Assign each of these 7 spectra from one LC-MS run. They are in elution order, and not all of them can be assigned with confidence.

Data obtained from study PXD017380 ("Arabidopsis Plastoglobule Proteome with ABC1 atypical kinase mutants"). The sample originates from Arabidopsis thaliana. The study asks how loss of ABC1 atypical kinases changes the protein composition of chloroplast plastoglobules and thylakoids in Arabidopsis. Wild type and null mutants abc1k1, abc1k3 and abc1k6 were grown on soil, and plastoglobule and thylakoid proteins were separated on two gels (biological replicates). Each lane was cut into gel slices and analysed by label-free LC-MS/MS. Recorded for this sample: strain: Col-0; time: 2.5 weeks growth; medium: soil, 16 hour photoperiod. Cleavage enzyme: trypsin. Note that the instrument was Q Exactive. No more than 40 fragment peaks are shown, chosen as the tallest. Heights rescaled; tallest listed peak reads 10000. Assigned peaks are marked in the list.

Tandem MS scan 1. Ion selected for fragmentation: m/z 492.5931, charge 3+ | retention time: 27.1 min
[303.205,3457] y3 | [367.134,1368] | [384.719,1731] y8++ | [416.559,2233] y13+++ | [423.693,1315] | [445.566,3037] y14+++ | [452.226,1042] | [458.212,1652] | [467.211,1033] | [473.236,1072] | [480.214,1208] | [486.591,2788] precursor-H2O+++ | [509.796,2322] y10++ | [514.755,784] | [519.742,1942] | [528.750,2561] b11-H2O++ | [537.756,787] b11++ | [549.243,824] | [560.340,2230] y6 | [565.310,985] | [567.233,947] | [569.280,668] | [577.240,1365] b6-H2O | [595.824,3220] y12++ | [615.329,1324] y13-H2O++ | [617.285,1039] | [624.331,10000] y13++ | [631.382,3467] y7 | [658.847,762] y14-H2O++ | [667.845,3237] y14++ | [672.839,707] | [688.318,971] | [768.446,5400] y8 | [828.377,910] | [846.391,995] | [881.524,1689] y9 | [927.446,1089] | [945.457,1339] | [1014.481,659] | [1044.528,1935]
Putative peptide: (fo)-LSGGDHIHAGTVVGK 0.80; else LS(fo)GGDHIHAGTVVGK 0.05
The peaks do not settle the modification site.
Species: Arabidopsis thaliana; Measured neutral mass: 1474.757 Da

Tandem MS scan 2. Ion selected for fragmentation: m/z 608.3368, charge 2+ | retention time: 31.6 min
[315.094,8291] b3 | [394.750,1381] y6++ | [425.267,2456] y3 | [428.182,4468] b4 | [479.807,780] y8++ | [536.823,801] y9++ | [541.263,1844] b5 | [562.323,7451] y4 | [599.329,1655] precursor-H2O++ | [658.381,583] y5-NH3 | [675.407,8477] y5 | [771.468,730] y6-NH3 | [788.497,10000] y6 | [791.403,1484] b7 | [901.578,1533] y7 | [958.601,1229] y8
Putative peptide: (fo)-DNGLLLHIHR 0.90
Modifications: formylation on the N-terminus; Species: Arabidopsis thaliana; Measured neutral mass: 1214.659 Da

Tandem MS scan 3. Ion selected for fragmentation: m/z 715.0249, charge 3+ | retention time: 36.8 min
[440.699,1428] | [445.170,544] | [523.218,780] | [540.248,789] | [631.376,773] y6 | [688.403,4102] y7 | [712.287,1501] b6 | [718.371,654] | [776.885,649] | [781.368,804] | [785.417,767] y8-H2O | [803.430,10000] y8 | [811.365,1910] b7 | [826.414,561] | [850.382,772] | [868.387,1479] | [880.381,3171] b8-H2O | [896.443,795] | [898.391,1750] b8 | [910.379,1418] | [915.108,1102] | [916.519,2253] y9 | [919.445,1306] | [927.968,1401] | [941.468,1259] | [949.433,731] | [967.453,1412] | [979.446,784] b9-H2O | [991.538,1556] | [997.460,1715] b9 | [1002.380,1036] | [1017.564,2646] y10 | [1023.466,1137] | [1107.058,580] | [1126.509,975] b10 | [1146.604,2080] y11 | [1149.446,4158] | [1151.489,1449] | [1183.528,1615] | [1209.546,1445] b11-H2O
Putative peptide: FISPNEVSVETIDGGNTIVK and an aluminium ion in place of three protons (+23.958 Da), position not fixed by the fragments 0.40
Measured neutral mass: 2142.053 Da

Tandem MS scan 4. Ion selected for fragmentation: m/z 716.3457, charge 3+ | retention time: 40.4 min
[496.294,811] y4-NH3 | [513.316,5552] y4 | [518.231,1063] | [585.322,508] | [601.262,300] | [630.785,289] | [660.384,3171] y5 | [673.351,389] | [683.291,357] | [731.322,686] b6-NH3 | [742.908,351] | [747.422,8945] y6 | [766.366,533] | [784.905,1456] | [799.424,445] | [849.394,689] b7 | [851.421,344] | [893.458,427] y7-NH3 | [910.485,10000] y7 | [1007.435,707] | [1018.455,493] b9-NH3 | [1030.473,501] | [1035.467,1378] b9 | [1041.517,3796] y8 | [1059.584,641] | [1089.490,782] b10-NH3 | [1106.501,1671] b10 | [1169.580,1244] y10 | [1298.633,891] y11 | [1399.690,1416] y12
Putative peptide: NVVC(pam)NFTEGAMYSFPQIR 0.70
Measured neutral mass: 2146.015 Da

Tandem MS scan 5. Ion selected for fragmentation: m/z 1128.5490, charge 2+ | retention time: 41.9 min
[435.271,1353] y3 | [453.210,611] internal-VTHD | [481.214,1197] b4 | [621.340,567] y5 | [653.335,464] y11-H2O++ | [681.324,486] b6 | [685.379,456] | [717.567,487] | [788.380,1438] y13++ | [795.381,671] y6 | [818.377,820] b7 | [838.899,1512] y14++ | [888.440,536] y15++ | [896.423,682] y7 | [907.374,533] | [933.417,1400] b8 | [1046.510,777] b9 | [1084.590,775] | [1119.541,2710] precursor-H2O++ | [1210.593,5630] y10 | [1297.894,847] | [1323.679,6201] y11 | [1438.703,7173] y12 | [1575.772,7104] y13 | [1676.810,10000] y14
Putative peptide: GFFEVTHDISNLTC(pam)ADFLR 0.75
Measured neutral mass: 2255.083 Da

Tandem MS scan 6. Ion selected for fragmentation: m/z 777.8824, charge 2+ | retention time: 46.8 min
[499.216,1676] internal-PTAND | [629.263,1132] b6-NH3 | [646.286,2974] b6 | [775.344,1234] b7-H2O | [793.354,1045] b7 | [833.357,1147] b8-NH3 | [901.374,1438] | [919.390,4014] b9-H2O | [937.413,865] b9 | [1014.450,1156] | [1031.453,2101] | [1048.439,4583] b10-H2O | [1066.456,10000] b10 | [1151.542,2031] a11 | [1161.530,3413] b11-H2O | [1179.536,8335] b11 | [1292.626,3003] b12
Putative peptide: FPTANDFGSEIIPF 0.90
Modifications: none; Measured neutral mass: 1553.750 Da; Peptide ends: one end was not made by the enzyme

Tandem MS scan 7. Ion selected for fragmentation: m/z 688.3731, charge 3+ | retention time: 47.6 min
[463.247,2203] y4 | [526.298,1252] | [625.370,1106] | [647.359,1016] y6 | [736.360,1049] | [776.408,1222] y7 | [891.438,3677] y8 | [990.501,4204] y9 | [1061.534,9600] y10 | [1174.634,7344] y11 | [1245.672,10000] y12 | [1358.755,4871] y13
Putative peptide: TYVGAAAALALAVDEALHLGH 0.90
Modifications: none; Measured neutral mass: 2062.097 Da; Peptide ends: one end was not made by the enzyme